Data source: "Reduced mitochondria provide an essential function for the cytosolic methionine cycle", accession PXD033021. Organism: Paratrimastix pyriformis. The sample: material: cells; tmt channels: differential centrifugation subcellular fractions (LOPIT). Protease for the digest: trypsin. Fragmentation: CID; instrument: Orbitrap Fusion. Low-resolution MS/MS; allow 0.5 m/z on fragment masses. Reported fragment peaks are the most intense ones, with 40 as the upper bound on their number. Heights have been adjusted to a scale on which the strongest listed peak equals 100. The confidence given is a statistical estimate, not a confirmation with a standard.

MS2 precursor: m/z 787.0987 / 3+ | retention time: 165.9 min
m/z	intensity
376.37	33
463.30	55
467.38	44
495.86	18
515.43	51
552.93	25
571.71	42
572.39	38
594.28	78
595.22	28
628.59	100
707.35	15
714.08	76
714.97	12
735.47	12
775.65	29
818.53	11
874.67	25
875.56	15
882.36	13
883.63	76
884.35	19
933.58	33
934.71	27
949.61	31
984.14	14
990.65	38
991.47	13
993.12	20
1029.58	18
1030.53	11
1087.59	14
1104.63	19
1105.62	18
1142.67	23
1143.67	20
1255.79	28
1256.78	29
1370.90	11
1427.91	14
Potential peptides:
* (tmt)-ETGAFFFLINGPEIMSK(tmt) (0.99)
Mods: a TMT 6/10/11-plex tag on the N-terminus and a TMT 6/10/11-plex tag on K17
Theoretical neutral mass: 2358.2699 Da
Mass error: +1.8 ppm
Explained intensity: 77%
Bond coverage: 10 of 16
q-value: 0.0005
Specificity: one end was not made by the enzyme
Order not fixed by the main ion series: E1-F5, P12-I14
Identified fragments:
376.37 → y1
463.30 → y2
594.28 → y3
933.58 → y6
467.38 → y6++
990.65 → y7
495.86 → y7++
1104.63 → y8
552.93 → y8++
735.47 → b5
882.36 → b6
1029.58 → b7
515.43 → b7++
1142.67 → b8
571.71 → b8++
1255.79 → b9
628.59 → b9++
714.08 → b11++
883.63 → b14++
818.53 → y5-H2O
1087.59 → y8-NH3
874.67 → b14-H2O++
707.35 → y4 or a5
595.22 → y3 M+1
991.47 → y7 M+1
1030.53 → b7 M+1
1143.67 → b8 M+1